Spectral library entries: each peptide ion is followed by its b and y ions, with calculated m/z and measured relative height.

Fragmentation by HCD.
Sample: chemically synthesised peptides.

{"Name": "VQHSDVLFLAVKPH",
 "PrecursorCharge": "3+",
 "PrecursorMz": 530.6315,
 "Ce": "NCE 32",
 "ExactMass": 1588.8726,
 "mz_values": [253.130,551.330,666.321,779.405,664.414,926.473,480.293,381.224,567.252,156.077,332.711,811.482,681.880,276.169,365.193,406.245,228.134,463.740,240.650,284.130,390.206,452.225,462.787,613.351,1039.557,333.664,520.282,924.567],
 "intensity_values": [100,71,51,46,33,28,26,25,21,20,18,14,13,12,8,8,7,4,3,3,3,3,2,2,2,1,1,1],
 "label": ["y2","y5","b6","b7","y6","b8","y4","y3","b5","y1","y6²⁺","y7","y12²⁺","y5²⁺","b3","y7²⁺","b2","b8²⁺","y4²⁺","b5²⁺","b7²⁺","b4","y8²⁺","y11²⁺","b9","b6²⁺","b9²⁺","y8"]}

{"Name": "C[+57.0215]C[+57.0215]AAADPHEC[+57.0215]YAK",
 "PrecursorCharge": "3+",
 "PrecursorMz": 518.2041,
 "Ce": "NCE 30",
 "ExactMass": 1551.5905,
 "mz_values": [452.703,404.176,392.106,670.286,321.069,147.113,616.772,649.207,807.345,463.143,904.398,541.244,581.253,218.150,545.735,381.213,534.180,1090.462,1019.425],
 "intensity_values": [100,28,18,18,17,16,13,12,11,10,10,6,5,4,4,2,2,2,1],
 "label": ["y7²⁺","y6²⁺","b3","y5","b2","y1","y11²⁺","b6","y6","b4","y7","y4","y10²⁺","y2","y9²⁺","y3","b5","y9","y8"]}

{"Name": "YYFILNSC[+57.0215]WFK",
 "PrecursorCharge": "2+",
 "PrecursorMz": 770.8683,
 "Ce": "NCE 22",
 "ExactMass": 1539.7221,
 "mz_values": [954.450,327.134,474.202,1214.603,841.366,1067.534,587.286,607.805,727.323,700.370,294.181,640.291,147.113,480.261,689.337,814.413,1377.666,901.445,1247.555,1394.624,477.729,534.271,1061.476],
 "intensity_values": [100,80,76,76,74,49,38,30,23,19,11,11,10,8,7,5,4,3,3,2,1,1,1],
 "label": ["y7","b2","b3","y9","y6","y8","b4","y9²⁺","y5","b5","y2","y4","y1","y3","y10²⁺","b6","y10","b7","b9","b10","y7²⁺","y8²⁺","b8"]}

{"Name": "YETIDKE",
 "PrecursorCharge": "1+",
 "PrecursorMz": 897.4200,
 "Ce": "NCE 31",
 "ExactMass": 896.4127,
 "mz_values": [394.161,391.182,293.113,276.155,605.314,504.266,622.272,507.245,734.357],
 "intensity_values": [100,86,66,55,39,23,20,13,9],
 "label": ["b3","y3","b2","y2","y5","y4","b5","b4","y6"]}

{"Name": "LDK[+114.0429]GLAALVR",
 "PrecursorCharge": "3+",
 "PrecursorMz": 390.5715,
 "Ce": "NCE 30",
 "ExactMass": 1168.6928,
 "mz_values": [458.309,387.271,529.346,274.187,175.119,699.451,528.278,641.362,229.118,712.399,471.256,194.139,642.430,229.658,783.436,265.176],
 "intensity_values": [100,80,76,47,30,19,13,11,10,8,7,5,4,3,3,2],
 "label": ["y4","y3","y5","y2","y1","y7","b4","b5","b2","b6","b3","y3²⁺","y6","y4²⁺","b7","y5²⁺"]}

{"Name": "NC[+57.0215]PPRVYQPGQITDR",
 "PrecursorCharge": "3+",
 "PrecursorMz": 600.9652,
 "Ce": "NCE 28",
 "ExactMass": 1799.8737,
 "mz_values": [763.907,786.410,275.081,393.709,715.381,175.119,504.278,689.358,1015.478,632.336,391.194,666.855,887.419,508.243,914.469],
 "intensity_values": [100,22,19,10,7,5,5,4,4,3,2,2,2,1,1],
 "label": ["y13²⁺","y7","b2","y7²⁺","y12²⁺","y1","y4","y6","b8","y5","y3","y11²⁺","b7","b8²⁺","y8"]}

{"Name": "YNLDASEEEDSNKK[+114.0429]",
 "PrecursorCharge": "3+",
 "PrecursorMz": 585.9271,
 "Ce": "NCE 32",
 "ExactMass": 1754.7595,
 "mz_values": [278.114,705.353,834.395,590.326,963.438,389.251,261.156,503.294,506.225,1179.512,1092.480,391.198,1365.576,1250.550,683.292,739.834,577.262,793.336,922.379],
 "intensity_values": [100,73,51,50,39,29,27,21,18,15,10,9,9,8,7,7,6,5,5],
 "label": ["b2","y5","y6","y4","y7","y2","y1","y3","b4","y9","y8","b3","y11","y10","y11²⁺","y12²⁺","b5","b7","b8"]}